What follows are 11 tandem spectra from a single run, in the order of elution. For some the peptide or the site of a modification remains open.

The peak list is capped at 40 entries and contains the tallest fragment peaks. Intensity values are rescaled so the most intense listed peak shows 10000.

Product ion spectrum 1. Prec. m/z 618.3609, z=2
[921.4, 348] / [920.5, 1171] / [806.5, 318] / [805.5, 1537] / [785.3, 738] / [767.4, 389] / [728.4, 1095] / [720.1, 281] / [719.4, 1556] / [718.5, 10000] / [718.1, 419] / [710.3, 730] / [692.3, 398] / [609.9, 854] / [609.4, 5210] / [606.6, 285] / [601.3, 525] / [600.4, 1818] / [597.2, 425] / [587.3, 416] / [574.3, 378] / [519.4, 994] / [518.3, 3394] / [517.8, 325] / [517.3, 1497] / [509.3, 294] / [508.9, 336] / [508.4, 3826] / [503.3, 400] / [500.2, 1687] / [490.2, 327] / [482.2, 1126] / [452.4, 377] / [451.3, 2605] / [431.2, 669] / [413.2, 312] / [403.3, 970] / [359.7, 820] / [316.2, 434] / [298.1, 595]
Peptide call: TTLDSPLGK[TMTpro]
Confidence in the match: confident
Close rivals: none in contention
Calculated monoisotopic mass: 1234.7094 Da | Intensity explained: 84% | Cleavages seen: 6 of 8
Fragment assignments:
[921.4, 348] [y6 isotope] / [920.5, 1171] [y6] / [806.5, 318] [y5 isotope] / [805.5, 1537] [y5] / [785.3, 738] [b8] / [767.4, 389] [b8-H2O] / [728.4, 1095] [b7] / [720.1, 281] [?] / [719.4, 1556] [y4 isotope] / [718.5, 10000] [y4] / [718.1, 419] [?] / [710.3, 730] [b7-H2O] / [692.3, 398] [?] / [609.9, 854] [?] / [609.4, 5210] [precursor-H2O++] / [606.6, 285] [?] / [601.3, 525] [?] / [600.4, 1818] [?] / [597.2, 425] [?] / [587.3, 416] [a6] / [574.3, 378] [?] / [519.4, 994] [b5 isotope] / [518.3, 3394] [b5] / [517.8, 325] [?] / [517.3, 1497] [y7++] / [509.3, 294] [?] / [508.9, 336] [?] / [508.4, 3826] [y2] / [503.3, 400] [?] / [500.2, 1687] [b5-H2O] / [490.2, 327] [?] / [482.2, 1126] [?] / [452.4, 377] [y1 isotope] / [451.3, 2605] [y1] / [431.2, 669] [b4] / [413.2, 312] [b4-H2O] / [403.3, 970] [y5++ or a4] / [359.7, 820] [y4++] / [316.2, 434] [b3] / [298.1, 595] [b3-H2O]

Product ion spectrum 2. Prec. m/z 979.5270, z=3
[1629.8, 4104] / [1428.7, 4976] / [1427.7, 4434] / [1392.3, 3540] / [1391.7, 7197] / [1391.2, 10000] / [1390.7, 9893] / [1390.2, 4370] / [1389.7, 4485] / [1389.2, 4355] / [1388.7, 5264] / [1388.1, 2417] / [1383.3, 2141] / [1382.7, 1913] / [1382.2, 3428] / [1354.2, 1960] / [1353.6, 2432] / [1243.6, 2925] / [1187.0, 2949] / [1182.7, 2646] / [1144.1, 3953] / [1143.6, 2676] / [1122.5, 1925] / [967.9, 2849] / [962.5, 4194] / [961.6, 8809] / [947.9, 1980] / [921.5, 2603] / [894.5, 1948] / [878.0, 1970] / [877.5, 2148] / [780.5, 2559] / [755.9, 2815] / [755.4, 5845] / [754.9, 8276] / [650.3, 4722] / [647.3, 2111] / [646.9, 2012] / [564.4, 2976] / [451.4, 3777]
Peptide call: [TMTpro]-SEEPLK[TMTpro]TDSSASNSNSELK[TMTpro] as its M+1 isotope
Confidence in the match: confident
Close rivals: none in contention
Calculated monoisotopic mass: 2934.5604 Da | Intensity explained: 30% | Cleavages seen: 9 of 18
Fragment assignments:
[1629.8, 4104] [?] / [1428.7, 4976] [?] / [1427.7, 4434] [y11] / [1392.3, 3540] [?] / [1391.7, 7197] [?] / [1391.2, 10000] [?] / [1390.7, 9893] [?] / [1390.2, 4370] [?] / [1389.7, 4485] [?] / [1389.2, 4355] [?] / [1388.7, 5264] [?] / [1388.1, 2417] [?] / [1383.3, 2141] [?] / [1382.7, 1913] [?] / [1382.2, 3428] [?] / [1354.2, 1960] [?] / [1353.6, 2432] [?] / [1243.6, 2925] [b18++] / [1187.0, 2949] [b17++] / [1182.7, 2646] [y8] / [1144.1, 3953] [?] / [1143.6, 2676] [y16++] / [1122.5, 1925] [b16++] / [967.9, 2849] [?] / [962.5, 4194] [?] / [961.6, 8809] [?] / [947.9, 1980] [?] / [921.5, 2603] [?] / [894.5, 1948] [y5] / [878.0, 1970] [?] / [877.5, 2148] [b11++ or y5-NH3] / [780.5, 2559] [y4] / [755.9, 2815] [?] / [755.4, 5845] [?] / [754.9, 8276] [b8++] / [650.3, 4722] [b3] / [647.3, 2111] [b6++] / [646.9, 2012] [?] / [564.4, 2976] [y2] / [451.4, 3777] [y1]

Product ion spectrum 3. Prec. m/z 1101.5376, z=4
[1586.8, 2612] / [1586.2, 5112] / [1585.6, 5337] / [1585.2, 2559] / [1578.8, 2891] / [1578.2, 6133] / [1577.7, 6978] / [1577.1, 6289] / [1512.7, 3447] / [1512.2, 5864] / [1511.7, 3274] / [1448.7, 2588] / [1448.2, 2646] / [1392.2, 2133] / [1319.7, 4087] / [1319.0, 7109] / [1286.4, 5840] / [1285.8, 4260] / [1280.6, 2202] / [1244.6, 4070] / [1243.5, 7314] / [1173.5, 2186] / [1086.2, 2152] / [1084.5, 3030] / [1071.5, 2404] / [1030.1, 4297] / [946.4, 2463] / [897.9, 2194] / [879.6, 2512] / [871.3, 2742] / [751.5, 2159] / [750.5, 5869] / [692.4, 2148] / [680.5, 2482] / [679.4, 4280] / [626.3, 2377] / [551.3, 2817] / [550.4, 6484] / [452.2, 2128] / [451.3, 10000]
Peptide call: TQHEEFVTSLAQQQQQQQQQQQQLQMPQM[Oxidation]EAEVK[TMTpro]
Confidence in the match: fairly confident
Close rivals: TQHEEFVTSLAQQQQQQQQQQQQLQM[Oxidation]PQMEAEVK[TMTpro], doubtful
The peaks do not settle the modification site.
Calculated monoisotopic mass: 4402.1243 Da | Intensity explained: 43% | Cleavages seen: 10 of 33
Fragment assignments under the best match:
[1586.8, 2612] [?] / [1586.2, 5112] [?] / [1585.6, 5337] [?] / [1585.2, 2559] [?] / [1578.8, 2891] [?] / [1578.2, 6133] [?] / [1577.7, 6978] [?] / [1577.1, 6289] [b26++] / [1512.7, 3447] [?] / [1512.2, 5864] [?] / [1511.7, 3274] [b25++] / [1448.7, 2588] [?] / [1448.2, 2646] [?] / [1392.2, 2133] [y32+++] / [1319.7, 4087] [?] / [1319.0, 7109] [?] / [1286.4, 5840] [?] / [1285.8, 4260] [?] / [1280.6, 2202] [?] / [1244.6, 4070] [b11 isotope] / [1243.5, 7314] [b11] / [1173.5, 2186] [?] / [1086.2, 2152] [?] / [1084.5, 3030] [?] / [1071.5, 2404] [?] / [1030.1, 4297] [?] / [946.4, 2463] [?] / [897.9, 2194] [?] / [879.6, 2512] [y5] / [871.3, 2742] [b7] / [751.5, 2159] [y4 isotope] / [750.5, 5869] [y4] / [692.4, 2148] [?] / [680.5, 2482] [y3 isotope] / [679.4, 4280] [y3] / [626.3, 2377] [y8++] / [551.3, 2817] [y2 isotope] / [550.4, 6484] [y2] / [452.2, 2128] [y1 isotope] / [451.3, 10000] [y1]

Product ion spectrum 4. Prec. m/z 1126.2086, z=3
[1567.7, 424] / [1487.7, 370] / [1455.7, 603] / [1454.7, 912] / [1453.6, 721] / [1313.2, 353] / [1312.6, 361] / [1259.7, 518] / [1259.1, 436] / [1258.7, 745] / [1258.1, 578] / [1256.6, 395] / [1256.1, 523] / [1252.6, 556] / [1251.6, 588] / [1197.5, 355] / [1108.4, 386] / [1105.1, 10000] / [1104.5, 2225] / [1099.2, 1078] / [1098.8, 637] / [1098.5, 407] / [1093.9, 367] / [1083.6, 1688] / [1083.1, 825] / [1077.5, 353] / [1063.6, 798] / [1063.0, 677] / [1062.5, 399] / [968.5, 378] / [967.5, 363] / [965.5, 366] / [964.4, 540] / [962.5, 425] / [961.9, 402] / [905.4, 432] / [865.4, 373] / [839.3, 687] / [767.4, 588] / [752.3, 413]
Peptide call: [TMTpro]-TLYDAELSQMQSHISDTSVVLSM[Oxidation]DNNR as its M+2 isotope
Confidence in the match: doubtful
Close rivals: [TMTpro]-TLYDAELSQMQ[Deamidated]SHISDTSVVLSM[Oxidation]DNNR as its M+1 isotope, doubtful; [TMTpro]-TLYDAELSQ[Deamidated]MQSHISDTSVVLSM[Oxidation]DNNR as its M+1 isotope, doubtful
The extra dalton could be deamidation or an isotope peak.
Fragment assignments under the best match:
[1567.7, 424] [b11-NH3] / [1487.7, 370] [?] / [1455.7, 603] [?] / [1454.7, 912] [?] / [1453.6, 721] [y13] / [1313.2, 353] [?] / [1312.6, 361] [?] / [1259.7, 518] [?] / [1259.1, 436] [?] / [1258.7, 745] [?] / [1258.1, 578] [?] / [1256.6, 395] [?] / [1256.1, 523] [?] / [1252.6, 556] [y11 isotope] / [1251.6, 588] [y11] / [1197.5, 355] [?] / [1108.4, 386] [?] / [1105.1, 10000] [?] / [1104.5, 2225] [b17-NH3++ or b17-H2O++] / [1099.2, 1078] [?] / [1098.8, 637] [?] / [1098.5, 407] [?] / [1093.9, 367] [?] / [1083.6, 1688] [?] / [1083.1, 825] [?] / [1077.5, 353] [?] / [1063.6, 798] [y9] / [1063.0, 677] [?] / [1062.5, 399] [b16++] / [968.5, 378] [?] / [967.5, 363] [?] / [965.5, 366] [y8 isotope] / [964.4, 540] [y8] / [962.5, 425] [?] / [961.9, 402] [?] / [905.4, 432] [?] / [865.4, 373] [y7] / [839.3, 687] [?] / [767.4, 588] [?] / [752.3, 413] [y6]

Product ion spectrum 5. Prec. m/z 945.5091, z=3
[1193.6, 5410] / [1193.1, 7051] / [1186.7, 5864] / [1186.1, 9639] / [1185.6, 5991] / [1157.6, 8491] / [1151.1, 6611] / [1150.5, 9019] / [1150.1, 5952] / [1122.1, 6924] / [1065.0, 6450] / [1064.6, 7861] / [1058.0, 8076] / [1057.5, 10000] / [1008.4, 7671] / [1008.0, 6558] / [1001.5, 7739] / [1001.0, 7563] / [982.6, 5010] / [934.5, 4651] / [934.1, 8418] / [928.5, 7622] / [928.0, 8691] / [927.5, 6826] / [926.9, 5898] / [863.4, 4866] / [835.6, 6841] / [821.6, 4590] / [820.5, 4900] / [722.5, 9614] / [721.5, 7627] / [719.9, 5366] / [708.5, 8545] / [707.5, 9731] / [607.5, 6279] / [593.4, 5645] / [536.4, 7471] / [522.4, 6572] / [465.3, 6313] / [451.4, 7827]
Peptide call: [TMTpro]-LGEHNIEVLEGN[Deamidated]EQFINAAK[TMTpro]
Confidence in the match: tentative
Close rivals: [TMTpro]-LGEHNIEVLEGNEQ[Deamidated]FINAAK[TMTpro], doubtful; [TMTpro]-LGEHN[Deamidated]IEVLEGNEQFINAAK[TMTpro], doubtful
The peaks do not settle the modification site.
Fragment assignments under the best match:
[1193.6, 5410] [?] / [1193.1, 7051] [b19++] / [1186.7, 5864] [?] / [1186.1, 9639] [?] / [1185.6, 5991] [?] / [1157.6, 8491] [b18++] / [1151.1, 6611] [?] / [1150.5, 9019] [?] / [1150.1, 5952] [?] / [1122.1, 6924] [?] / [1065.0, 6450] [?] / [1064.6, 7861] [b16++] / [1058.0, 8076] [?] / [1057.5, 10000] [?] / [1008.4, 7671] [b15++] / [1008.0, 6558] [?] / [1001.5, 7739] [?] / [1001.0, 7563] [?] / [982.6, 5010] [?] / [934.5, 4651] [?] / [934.1, 8418] [y14++] / [928.5, 7622] [?] / [928.0, 8691] [?] / [927.5, 6826] [?] / [926.9, 5898] [?] / [863.4, 4866] [?] / [835.6, 6841] [?] / [821.6, 4590] [?] / [820.5, 4900] [y5] / [722.5, 9614] [?] / [721.5, 7627] [?] / [719.9, 5366] [b10++] / [708.5, 8545] [?] / [707.5, 9731] [y4] / [607.5, 6279] [?] / [593.4, 5645] [y3] / [536.4, 7471] [?] / [522.4, 6572] [y2] / [465.3, 6313] [?] / [451.4, 7827] [y1]

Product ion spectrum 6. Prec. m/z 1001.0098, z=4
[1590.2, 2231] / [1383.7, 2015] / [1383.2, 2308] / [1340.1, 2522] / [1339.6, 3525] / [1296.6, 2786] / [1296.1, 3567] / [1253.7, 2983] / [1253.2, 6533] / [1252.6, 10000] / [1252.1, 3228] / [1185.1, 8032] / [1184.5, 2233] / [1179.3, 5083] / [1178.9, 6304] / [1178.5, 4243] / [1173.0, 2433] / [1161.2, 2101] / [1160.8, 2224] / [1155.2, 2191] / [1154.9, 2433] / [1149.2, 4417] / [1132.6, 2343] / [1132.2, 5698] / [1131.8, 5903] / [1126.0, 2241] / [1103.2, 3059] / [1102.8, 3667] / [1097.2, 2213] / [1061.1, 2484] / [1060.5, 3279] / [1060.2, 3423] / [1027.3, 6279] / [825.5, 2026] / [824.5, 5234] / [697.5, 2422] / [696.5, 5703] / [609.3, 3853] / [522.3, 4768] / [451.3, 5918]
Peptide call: [TMTpro]-KDIENQYETQITQIEHEVSSSGQEVQSSAK[TMTpro]
Confidence in the match: tentative
Close rivals: K[TMTpro]DIENQYETQITQIEHEVSSSGQEVQSSAK[TMTpro], tentative
The peaks do not settle the modification site.
Fragment assignments under the best match:
[1590.2, 2231] [?] / [1383.7, 2015] [?] / [1383.2, 2308] [b21++] / [1340.1, 2522] [?] / [1339.6, 3525] [y22++ or b20++] / [1296.6, 2786] [a8] / [1296.1, 3567] [b19++] / [1253.7, 2983] [?] / [1253.2, 6533] [?] / [1252.6, 10000] [b18++] / [1252.1, 3228] [?] / [1185.1, 8032] [?] / [1184.5, 2233] [b29+++ or y29-H2O+++] / [1179.3, 5083] [?] / [1178.9, 6304] [?] / [1178.5, 4243] [?] / [1173.0, 2433] [?] / [1161.2, 2101] [?] / [1160.8, 2224] [b28+++] / [1155.2, 2191] [?] / [1154.9, 2433] [?] / [1149.2, 4417] [?] / [1132.6, 2343] [?] / [1132.2, 5698] [?] / [1131.8, 5903] [b27+++] / [1126.0, 2241] [?] / [1103.2, 3059] [?] / [1102.8, 3667] [b26+++] / [1097.2, 2213] [?] / [1061.1, 2484] [?] / [1060.5, 3279] [?] / [1060.2, 3423] [b25+++] / [1027.3, 6279] [?] / [825.5, 2026] [y5 isotope] / [824.5, 5234] [y5] / [697.5, 2422] [y4 isotope] / [696.5, 5703] [y4] / [609.3, 3853] [y3] / [522.3, 4768] [y2] / [451.3, 5918] [y1]

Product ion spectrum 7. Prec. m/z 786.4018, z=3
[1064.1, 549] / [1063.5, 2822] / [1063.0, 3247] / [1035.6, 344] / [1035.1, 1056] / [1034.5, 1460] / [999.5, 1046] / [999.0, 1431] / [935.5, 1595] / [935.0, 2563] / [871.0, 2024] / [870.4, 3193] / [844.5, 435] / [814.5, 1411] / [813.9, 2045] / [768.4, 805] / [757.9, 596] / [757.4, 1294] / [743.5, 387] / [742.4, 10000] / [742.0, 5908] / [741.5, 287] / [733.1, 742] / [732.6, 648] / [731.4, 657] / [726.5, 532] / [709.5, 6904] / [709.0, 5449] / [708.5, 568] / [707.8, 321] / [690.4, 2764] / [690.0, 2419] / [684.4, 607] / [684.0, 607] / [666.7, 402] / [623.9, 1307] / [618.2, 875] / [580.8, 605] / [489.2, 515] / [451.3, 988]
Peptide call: [TMTpro]-FLNEHPGGEEVLLEQAGVD
Confidence in the match: fairly confident
Close rivals: none in contention
Calculated monoisotopic mass: 2356.1871 Da | Intensity explained: 25% | Cleavages seen: 8 of 18 | Cleavage: one end was not made by the enzyme
Fragment assignments:
[1064.1, 549] [?] / [1063.5, 2822] [?] / [1063.0, 3247] [b17++] / [1035.6, 344] [?] / [1035.1, 1056] [?] / [1034.5, 1460] [b16++] / [999.5, 1046] [?] / [999.0, 1431] [b15++] / [935.5, 1595] [?] / [935.0, 2563] [b14++] / [871.0, 2024] [?] / [870.4, 3193] [b13++] / [844.5, 435] [y8] / [814.5, 1411] [?] / [813.9, 2045] [b12++] / [768.4, 805] [?] / [757.9, 596] [?] / [757.4, 1294] [b11++] / [743.5, 387] [?] / [742.4, 10000] [?] / [742.0, 5908] [?] / [741.5, 287] [?] / [733.1, 742] [?] / [732.6, 648] [?] / [731.4, 657] [y7] / [726.5, 532] [?] / [709.5, 6904] [?] / [709.0, 5449] [?] / [708.5, 568] [?] / [707.8, 321] [b10++] / [690.4, 2764] [?] / [690.0, 2419] [?] / [684.4, 607] [?] / [684.0, 607] [?] / [666.7, 402] [?] / [623.9, 1307] [?] / [618.2, 875] [y6] / [580.8, 605] [?] / [489.2, 515] [y5] / [451.3, 988] [?]

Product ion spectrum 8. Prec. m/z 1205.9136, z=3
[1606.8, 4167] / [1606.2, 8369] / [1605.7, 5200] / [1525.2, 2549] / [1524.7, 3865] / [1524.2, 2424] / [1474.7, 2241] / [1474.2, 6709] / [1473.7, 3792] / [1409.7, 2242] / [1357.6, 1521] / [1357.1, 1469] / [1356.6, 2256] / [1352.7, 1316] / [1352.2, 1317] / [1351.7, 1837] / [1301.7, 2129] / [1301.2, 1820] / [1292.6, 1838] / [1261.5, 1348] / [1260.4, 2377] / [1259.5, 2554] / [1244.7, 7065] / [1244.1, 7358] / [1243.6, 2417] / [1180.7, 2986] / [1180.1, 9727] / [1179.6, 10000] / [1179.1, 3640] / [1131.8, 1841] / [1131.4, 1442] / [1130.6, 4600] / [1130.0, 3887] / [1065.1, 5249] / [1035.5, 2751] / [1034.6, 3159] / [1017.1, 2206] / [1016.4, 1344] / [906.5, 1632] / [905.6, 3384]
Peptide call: [TMTpro]-VSDTVVEPYNATLSVHQLVENTDETYC[Carbamidomethyl]ID
Confidence in the match: fairly confident
Close rivals: none in contention
Calculated monoisotopic mass: 3614.7259 Da | Intensity explained: 41% | Cleavages seen: 10 of 28 | Cleavage: one end was not made by the enzyme
Fragment assignments:
[1606.8, 4167] [?] / [1606.2, 8369] [?] / [1605.7, 5200] [b26++] / [1525.2, 2549] [?] / [1524.7, 3865] [?] / [1524.2, 2424] [b25++] / [1474.7, 2241] [?] / [1474.2, 6709] [?] / [1473.7, 3792] [b24++] / [1409.7, 2242] [?] / [1357.6, 1521] [?] / [1357.1, 1469] [?] / [1356.6, 2256] [?] / [1352.7, 1316] [?] / [1352.2, 1317] [?] / [1351.7, 1837] [b22++] / [1301.7, 2129] [?] / [1301.2, 1820] [b21++] / [1292.6, 1838] [?] / [1261.5, 1348] [?] / [1260.4, 2377] [y10 isotope] / [1259.5, 2554] [y10] / [1244.7, 7065] [?] / [1244.1, 7358] [b20++] / [1243.6, 2417] [?] / [1180.7, 2986] [?] / [1180.1, 9727] [?] / [1179.6, 10000] [b19++] / [1179.1, 3640] [?] / [1131.8, 1841] [?] / [1131.4, 1442] [y9 isotope] / [1130.6, 4600] [y9] / [1130.0, 3887] [b18++] / [1065.1, 5249] [?] / [1035.5, 2751] [?] / [1034.6, 3159] [b7] / [1017.1, 2206] [?] / [1016.4, 1344] [y8] / [906.5, 1632] [b6 isotope] / [905.6, 3384] [b6]

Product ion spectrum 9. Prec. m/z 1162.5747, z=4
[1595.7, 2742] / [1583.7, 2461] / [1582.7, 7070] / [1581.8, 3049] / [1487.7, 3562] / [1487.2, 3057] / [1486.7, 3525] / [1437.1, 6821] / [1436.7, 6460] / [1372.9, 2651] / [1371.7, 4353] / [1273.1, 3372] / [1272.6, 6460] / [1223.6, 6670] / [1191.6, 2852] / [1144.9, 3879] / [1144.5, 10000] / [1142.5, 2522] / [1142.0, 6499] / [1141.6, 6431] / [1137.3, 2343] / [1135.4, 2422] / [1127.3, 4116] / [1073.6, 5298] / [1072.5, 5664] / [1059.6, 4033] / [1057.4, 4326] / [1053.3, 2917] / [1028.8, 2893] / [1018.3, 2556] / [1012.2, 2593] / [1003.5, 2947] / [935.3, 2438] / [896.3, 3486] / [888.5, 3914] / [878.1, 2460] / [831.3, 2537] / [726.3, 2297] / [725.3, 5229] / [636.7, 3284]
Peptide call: [TMTpro]-VLEPSETLVVSSETPTEVYPEPSTSTTM[Oxidation]DFPESSAIEALR as its M+1 isotope
Confidence in the match: tentative
Close rivals: none in contention
Fragment assignments:
[1595.7, 2742] [?] / [1583.7, 2461] [y14 isotope] / [1582.7, 7070] [y14] / [1581.8, 3049] [?] / [1487.7, 3562] [?] / [1487.2, 3057] [?] / [1486.7, 3525] [y27++] / [1437.1, 6821] [?] / [1436.7, 6460] [?] / [1372.9, 2651] [b10 isotope] / [1371.7, 4353] [b10] / [1273.1, 3372] [?] / [1272.6, 6460] [b9 or y23++] / [1223.6, 6670] [?] / [1191.6, 2852] [?] / [1144.9, 3879] [?] / [1144.5, 10000] [?] / [1142.5, 2522] [?] / [1142.0, 6499] [y21++] / [1141.6, 6431] [?] / [1137.3, 2343] [?] / [1135.4, 2422] [?] / [1127.3, 4116] [?] / [1073.6, 5298] [?] / [1072.5, 5664] [y10] / [1059.6, 4033] [?] / [1057.4, 4326] [?] / [1053.3, 2917] [?] / [1028.8, 2893] [?] / [1018.3, 2556] [?] / [1012.2, 2593] [?] / [1003.5, 2947] [?] / [935.3, 2438] [?] / [896.3, 3486] [?] / [888.5, 3914] [?] / [878.1, 2460] [?] / [831.3, 2537] [?] / [726.3, 2297] [?] / [725.3, 5229] [?] / [636.7, 3284] [?]

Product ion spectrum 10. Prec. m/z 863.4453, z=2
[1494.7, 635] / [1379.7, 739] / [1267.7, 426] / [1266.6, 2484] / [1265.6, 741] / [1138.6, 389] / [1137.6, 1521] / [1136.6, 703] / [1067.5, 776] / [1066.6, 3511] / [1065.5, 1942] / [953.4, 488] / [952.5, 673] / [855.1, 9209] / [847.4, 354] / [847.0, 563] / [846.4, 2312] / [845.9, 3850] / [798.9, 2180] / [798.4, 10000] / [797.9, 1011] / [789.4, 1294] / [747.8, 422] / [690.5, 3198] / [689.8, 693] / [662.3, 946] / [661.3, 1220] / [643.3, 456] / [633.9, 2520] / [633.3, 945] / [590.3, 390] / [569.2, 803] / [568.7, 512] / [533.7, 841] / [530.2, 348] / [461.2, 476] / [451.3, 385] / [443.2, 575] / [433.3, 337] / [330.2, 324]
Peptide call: [TMTpro]-QAFDDAIAELDTL
Confidence in the match: confident
Close rivals: none in contention
Calculated monoisotopic mass: 1724.8793 Da | Intensity explained: 15% | Cleavages seen: 5 of 12 | Cleavage: one end was not made by the enzyme
Fragment assignments:
[1494.7, 635] [?] / [1379.7, 739] [?] / [1267.7, 426] [?] / [1266.6, 2484] [?] / [1265.6, 741] [b9] / [1138.6, 389] [?] / [1137.6, 1521] [?] / [1136.6, 703] [b8] / [1067.5, 776] [?] / [1066.6, 3511] [?] / [1065.5, 1942] [b7] / [953.4, 488] [b6 isotope] / [952.5, 673] [b6] / [855.1, 9209] [?] / [847.4, 354] [?] / [847.0, 563] [?] / [846.4, 2312] [?] / [845.9, 3850] [?] / [798.9, 2180] [?] / [798.4, 10000] [?] / [797.9, 1011] [?] / [789.4, 1294] [?] / [747.8, 422] [?] / [690.5, 3198] [?] / [689.8, 693] [?] / [662.3, 946] [?] / [661.3, 1220] [y6] / [643.3, 456] [y6-H2O] / [633.9, 2520] [?] / [633.3, 945] [b3-H2O] / [590.3, 390] [y5] / [569.2, 803] [?] / [568.7, 512] [?] / [533.7, 841] [?] / [530.2, 348] [?] / [461.2, 476] [y4] / [451.3, 385] [?] / [443.2, 575] [y4-H2O] / [433.3, 337] [b1] / [330.2, 324] [y3-H2O]

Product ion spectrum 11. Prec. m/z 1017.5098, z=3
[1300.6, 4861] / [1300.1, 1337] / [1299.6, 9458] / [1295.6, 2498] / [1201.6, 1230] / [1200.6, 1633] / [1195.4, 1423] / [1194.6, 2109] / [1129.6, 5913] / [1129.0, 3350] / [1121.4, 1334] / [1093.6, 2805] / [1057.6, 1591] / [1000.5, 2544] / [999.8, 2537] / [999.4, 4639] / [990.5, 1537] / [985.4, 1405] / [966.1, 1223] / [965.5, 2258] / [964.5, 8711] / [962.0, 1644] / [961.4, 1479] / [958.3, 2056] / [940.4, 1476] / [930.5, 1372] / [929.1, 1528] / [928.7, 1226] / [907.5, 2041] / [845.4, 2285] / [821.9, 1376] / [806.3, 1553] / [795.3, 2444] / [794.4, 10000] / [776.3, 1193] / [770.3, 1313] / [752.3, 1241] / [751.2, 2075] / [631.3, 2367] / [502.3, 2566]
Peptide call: ELPEFEGDVLAVGSQALTTEGIYEDVIR
Confidence in the match: fairly confident
Close rivals: none in contention
Calculated monoisotopic mass: 3049.5132 Da | Intensity explained: 62% | Cleavages seen: 12 of 27
Fragment assignments:
[1300.6, 4861] [?] / [1300.1, 1337] [?] / [1299.6, 9458] [b12] / [1295.6, 2498] [y11] / [1201.6, 1230] [b11 isotope] / [1200.6, 1633] [b11] / [1195.4, 1423] [y10 isotope] / [1194.6, 2109] [y10] / [1129.6, 5913] [b10] / [1129.0, 3350] [b22++] / [1121.4, 1334] [?] / [1093.6, 2805] [y9] / [1057.6, 1591] [?] / [1000.5, 2544] [?] / [999.8, 2537] [?] / [999.4, 4639] [?] / [990.5, 1537] [?] / [985.4, 1405] [?] / [966.1, 1223] [?] / [965.5, 2258] [y8 isotope] / [964.5, 8711] [y8] / [962.0, 1644] [y18++] / [961.4, 1479] [?] / [958.3, 2056] [?] / [940.4, 1476] [?] / [930.5, 1372] [?] / [929.1, 1528] [b18++] / [928.7, 1226] [?] / [907.5, 2041] [y7] / [845.4, 2285] [?] / [821.9, 1376] [b16++] / [806.3, 1553] [?] / [795.3, 2444] [y6 isotope] / [794.4, 10000] [y6] / [776.3, 1193] [?] / [770.3, 1313] [?] / [752.3, 1241] [?] / [751.2, 2075] [?] / [631.3, 2367] [y5] / [502.3, 2566] [y4]

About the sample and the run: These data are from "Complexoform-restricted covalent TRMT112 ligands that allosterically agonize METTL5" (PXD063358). Source organism: Homo sapiens. Conditions of this sample: strain: Ramos; material: cells; extract: streptavidin enrichment of probe-labelled proteins (protein-directed ABPP); method: TMT multiplex, MS3, Orbitrap; multiplexed conditions: DMSO or competitors FWG-1A, FWG-1B, FWG-2A, FWG-2B (50 µM, 3 h) followed by alkyne probes FWG-3A, FWG-3B, FWG-4A, FWG-4B (10 µM, 1 h); fraction: 05. Digestion was done with trypsin. Frag. method: CID. Expect fragment mass errors of up to 0.5 m/z.